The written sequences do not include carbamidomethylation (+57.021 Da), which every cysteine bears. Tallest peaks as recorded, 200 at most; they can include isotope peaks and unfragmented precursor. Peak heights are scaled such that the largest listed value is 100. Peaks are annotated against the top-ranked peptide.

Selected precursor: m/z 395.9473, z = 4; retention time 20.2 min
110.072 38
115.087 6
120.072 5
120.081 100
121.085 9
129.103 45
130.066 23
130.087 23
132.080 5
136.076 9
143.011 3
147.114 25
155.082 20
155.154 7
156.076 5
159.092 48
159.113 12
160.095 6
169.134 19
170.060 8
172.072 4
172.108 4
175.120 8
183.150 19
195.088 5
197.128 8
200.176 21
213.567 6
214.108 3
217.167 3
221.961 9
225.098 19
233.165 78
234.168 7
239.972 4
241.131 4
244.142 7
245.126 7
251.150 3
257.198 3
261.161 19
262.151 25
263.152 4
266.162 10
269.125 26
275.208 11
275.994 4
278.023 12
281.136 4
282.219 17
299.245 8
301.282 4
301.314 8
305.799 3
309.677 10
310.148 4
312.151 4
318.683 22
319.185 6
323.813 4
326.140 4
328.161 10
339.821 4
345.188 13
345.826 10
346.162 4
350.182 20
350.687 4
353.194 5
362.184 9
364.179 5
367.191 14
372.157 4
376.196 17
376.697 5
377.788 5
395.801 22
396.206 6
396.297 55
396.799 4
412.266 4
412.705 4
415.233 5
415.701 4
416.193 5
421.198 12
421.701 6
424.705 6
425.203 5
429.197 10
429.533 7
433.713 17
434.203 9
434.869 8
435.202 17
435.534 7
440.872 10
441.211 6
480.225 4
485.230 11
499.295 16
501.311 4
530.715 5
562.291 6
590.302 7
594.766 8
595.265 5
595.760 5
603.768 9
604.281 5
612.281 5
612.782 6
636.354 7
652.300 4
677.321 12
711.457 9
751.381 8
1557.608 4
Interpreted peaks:
y1 +K	147.11
y2 +K	275.21
y3 +H	412.27
y4 +S	499.30
y5 +H	636.35
y5^2	318.68
y6 +N(deam)	751.38
y6^2	376.20
y7^2 +D	433.71
y10^2 +GNW	612.28
y11^3 +P	440.87
b2 +IF	261.16
b4 +PG	415.23
y1-H2O	129.10
y1-NH3	130.09
y2-H2O	257.20
y5-H2O^2	309.68
y6-H2O^2	367.19
y7-H2O^2	424.71
y10-NH3^2	603.77
y11-NH3^2	652.30
a2	233.17
int(PG)	155.08
int(GN)	172.07
int(HS)	225.10
int(HK)	266.16
int(PGN)	269.13
int(SHK)	353.19
int(FPGN)	416.19
immonium H	110.07
immonium F	120.08
immonium W	159.09
immonium F M+1	121.09
immonium W M+1	160.10
a2 M+1	234.17
y5^2 M+1	319.19
y6^2 M+1	376.70
y7-H2O^2 M+1	425.20
y10^2 M+1	612.78
Candidate sequences:
  IFPGNWDN(deam)HSHKK [firm, 99%]
Mods: deamidation on N8; Formula: C72H101N21O20; Monoisotopic mass: 1579.7532 Da; Mass error: +4.4 ppm; Backbone bonds with an ion: 10 of 12; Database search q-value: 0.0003; Taxon: Homo sapiens; Measured neutral mass: 1579.760 Da; Order taken from the database: I1-F2, N5-W6

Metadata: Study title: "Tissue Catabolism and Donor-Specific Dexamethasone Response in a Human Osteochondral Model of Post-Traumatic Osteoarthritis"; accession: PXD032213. The sample was sourced from Homo sapiens. Sample conditions: material: articular cartilage; clinical group: normal (Collins grade 0-1); treatment: no treatment; time: 21 days culture; medium: low-glucose phenol red-free DMEM. Proteins were digested with trypsin. These are HCD spectra acquired on Q Exactive HF-X.